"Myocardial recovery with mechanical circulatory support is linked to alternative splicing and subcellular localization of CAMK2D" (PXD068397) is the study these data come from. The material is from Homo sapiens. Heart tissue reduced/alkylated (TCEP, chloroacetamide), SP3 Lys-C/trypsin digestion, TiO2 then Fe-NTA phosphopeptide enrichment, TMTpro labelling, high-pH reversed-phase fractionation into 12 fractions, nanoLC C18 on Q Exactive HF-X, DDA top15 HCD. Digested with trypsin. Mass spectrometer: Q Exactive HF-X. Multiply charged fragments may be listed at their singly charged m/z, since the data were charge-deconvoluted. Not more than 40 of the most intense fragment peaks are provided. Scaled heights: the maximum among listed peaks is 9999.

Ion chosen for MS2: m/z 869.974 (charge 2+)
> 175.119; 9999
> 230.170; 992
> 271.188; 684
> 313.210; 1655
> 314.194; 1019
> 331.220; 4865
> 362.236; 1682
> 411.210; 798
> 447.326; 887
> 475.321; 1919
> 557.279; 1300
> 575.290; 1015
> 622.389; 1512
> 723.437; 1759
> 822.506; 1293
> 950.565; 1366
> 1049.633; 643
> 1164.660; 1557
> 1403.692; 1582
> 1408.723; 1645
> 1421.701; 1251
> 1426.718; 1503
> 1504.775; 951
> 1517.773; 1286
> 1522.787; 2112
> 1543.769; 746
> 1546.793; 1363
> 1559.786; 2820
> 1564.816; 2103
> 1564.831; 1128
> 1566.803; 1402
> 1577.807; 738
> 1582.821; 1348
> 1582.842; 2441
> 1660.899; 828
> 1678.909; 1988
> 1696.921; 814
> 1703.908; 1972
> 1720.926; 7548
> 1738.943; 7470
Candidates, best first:
1. (tmtpro)-GIFTVQVDEN(deam)RR (very strong)
Modifications: a TMTpro tag on the N-terminus and deamidation on N10 | Molecular formula: C69[13C]7H124N20[15N]2O24 | Calculated monoisotopic mass: 1737.9334 Da | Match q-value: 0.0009 | Neutral mass: 1737.933 Da
Peak annotations:
y1	175.119
y2-18	313.210
y2-17	314.194
y2	331.220
b1	362.236
a2	447.326
b2	475.321
y4-18	557.279
y4	575.290
b3	622.389
b4	723.437
b5	822.506
b6	950.565
b7	1049.633
b8	1164.660
b10	1408.723
b11	1564.831
precursor	1738.943